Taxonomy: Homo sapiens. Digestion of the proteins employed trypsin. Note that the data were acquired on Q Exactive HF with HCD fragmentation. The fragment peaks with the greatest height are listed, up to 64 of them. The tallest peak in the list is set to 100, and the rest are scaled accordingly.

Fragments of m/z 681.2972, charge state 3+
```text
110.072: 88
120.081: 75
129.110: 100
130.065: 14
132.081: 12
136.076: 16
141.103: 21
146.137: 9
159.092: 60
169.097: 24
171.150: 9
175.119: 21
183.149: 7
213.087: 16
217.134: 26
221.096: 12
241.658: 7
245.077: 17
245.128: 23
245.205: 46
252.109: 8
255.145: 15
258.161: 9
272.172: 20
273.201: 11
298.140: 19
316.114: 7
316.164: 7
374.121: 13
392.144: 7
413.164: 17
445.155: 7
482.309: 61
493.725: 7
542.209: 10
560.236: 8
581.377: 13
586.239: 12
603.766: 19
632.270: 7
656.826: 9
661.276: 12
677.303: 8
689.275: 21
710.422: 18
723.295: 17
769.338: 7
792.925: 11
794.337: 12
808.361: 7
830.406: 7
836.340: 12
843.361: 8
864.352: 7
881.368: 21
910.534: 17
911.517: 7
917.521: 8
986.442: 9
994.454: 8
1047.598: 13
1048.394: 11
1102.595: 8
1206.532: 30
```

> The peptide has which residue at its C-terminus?
A = alanine.

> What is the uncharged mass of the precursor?
Take the m/z, subtract 1.00728, multiply what remains by 3, and you get 2040.870 Da.

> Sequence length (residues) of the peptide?
Length: 18 residues.

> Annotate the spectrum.
110.072 = immonium H, 120.081 = immonium F, 217.134 = a2, 221.096 = y2, 245.128 = b2, 298.140 = int. PAE, 316.114 = int. AED, 316.164 = b3, 374.121 = int. EDE, 392.144 = int. DEF, 413.164 = int. PAED, 445.155 = int. AEDE, 542.209 = int. PAEDE, 560.236 = b5, 586.239 = y5, 603.766 = y11++, 632.270 = y17+++, 677.303 = y12++, 689.275 = b6, 723.295 = y6, 794.337 = y7, 836.340 = b7, 864.352 = y8-NH3, 881.368 = y8, 994.454 = y9, 1206.532 = y11

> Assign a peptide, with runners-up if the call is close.
1. FPAEDEFPDLSAHNNHMA 0.99